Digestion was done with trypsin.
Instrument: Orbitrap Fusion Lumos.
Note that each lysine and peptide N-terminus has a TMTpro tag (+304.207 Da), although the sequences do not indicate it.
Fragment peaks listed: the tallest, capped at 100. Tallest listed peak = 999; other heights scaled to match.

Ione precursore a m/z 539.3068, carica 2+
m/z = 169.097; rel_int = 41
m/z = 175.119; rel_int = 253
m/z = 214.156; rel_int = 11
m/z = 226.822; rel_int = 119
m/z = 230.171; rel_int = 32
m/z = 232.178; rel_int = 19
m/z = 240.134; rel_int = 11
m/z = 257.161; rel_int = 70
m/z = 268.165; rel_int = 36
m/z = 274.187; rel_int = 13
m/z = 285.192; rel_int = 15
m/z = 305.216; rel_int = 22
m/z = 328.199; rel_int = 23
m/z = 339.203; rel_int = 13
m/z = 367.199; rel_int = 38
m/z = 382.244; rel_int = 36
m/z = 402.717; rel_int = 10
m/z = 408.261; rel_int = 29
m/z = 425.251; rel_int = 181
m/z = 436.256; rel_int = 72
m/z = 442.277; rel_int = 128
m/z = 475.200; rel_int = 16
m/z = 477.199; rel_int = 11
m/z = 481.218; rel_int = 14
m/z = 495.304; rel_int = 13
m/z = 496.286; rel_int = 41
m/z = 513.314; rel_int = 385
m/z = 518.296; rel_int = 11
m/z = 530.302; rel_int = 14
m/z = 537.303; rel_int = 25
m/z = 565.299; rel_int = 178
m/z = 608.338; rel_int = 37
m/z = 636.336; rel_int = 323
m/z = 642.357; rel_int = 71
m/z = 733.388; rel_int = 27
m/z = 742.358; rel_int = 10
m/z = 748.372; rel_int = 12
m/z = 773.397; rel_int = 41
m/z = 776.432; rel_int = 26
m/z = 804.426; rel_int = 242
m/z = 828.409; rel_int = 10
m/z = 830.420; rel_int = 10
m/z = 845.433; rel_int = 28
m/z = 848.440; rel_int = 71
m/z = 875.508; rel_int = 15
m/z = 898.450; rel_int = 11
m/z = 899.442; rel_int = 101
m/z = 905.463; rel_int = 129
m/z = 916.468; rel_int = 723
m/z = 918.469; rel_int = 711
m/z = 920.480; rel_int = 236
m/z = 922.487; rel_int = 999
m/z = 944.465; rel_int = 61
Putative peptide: MEAPAVR
How sure: very high, 99%
Molecular formula: C40[13C]7H81N11[15N]2O13S
Theoretical neutral mass: 1076.5973 Da
Matched intensity: 38%
Bonds covered: 6 of 6
Stretches of unproven order: none
Peaks accounted for: {"y5": 513.314, "b3": 636.336, "y1": 175.119, "b5": 804.426, "y4-NH3": 425.251, "b2": 565.299, "y4": 442.277, "b1": 436.256, "y6": 642.357, "y5++": 257.161, "y5-NH3": 496.286, "a3": 608.338, "internal-PAV": 268.165, "a1": 408.261, "b4": 733.388, "a5": 776.432, "a2": 537.303, "y3-NH3": 328.199, "tag ion": 305.216, "parent-H2O++": 530.302, "y2": 274.187, "internal-APAV": 339.203, "internal-APA": 240.134}